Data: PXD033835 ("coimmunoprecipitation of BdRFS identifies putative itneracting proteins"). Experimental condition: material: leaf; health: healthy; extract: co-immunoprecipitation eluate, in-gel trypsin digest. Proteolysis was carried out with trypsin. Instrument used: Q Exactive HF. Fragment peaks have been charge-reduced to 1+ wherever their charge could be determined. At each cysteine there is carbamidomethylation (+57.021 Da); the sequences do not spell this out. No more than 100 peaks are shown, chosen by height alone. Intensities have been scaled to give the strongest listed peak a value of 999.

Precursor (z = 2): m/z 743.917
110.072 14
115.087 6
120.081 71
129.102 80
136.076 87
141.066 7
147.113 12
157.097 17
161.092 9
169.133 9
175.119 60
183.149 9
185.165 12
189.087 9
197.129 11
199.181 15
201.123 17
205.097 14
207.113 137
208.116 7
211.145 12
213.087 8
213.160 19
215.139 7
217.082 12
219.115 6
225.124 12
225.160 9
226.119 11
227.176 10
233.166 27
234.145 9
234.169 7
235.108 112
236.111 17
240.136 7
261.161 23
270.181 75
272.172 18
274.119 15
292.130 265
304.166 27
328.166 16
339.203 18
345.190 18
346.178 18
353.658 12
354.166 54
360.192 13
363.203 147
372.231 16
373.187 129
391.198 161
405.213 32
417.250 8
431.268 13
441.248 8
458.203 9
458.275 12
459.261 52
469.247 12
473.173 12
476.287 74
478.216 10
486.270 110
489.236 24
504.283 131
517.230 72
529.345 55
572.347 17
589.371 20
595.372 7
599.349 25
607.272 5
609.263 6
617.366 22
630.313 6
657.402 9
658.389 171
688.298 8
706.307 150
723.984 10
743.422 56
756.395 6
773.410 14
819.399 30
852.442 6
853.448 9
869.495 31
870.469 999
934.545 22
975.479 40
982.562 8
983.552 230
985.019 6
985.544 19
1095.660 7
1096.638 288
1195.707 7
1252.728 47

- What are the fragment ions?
  y1 175.119, y5 529.345, y6 658.389, y7 773.410, y8 870.469, y9 983.552, y10 1096.638, y11 1195.707, y12 1252.728, b2 235.108, b3 292.130, b4 391.198, b5 504.283, b6 617.366, y7-NH3 756.395, y8-NH3 853.448, b3-H2O 274.119, b4-H2O 373.187, b5-H2O 486.270, a2 207.113, a4 363.203, a5 476.287, a6 589.371, internal GV-CO 129.102, internal GV 157.097, internal IP-CO 183.149, internal VL-CO 185.165, internal LI-CO 199.181, internal FG 205.097, internal IP 211.145, internal PD 213.087, internal VL 213.160, internal LI 227.176, internal GVL 270.181, internal FGV 304.166, internal FGVL 417.250, imm(F) 120.081, a2 M+1 208.116, b2 M+1 236.111

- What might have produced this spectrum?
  {"SFGVLIPDQ[Deamidated]GIALR": "99%"}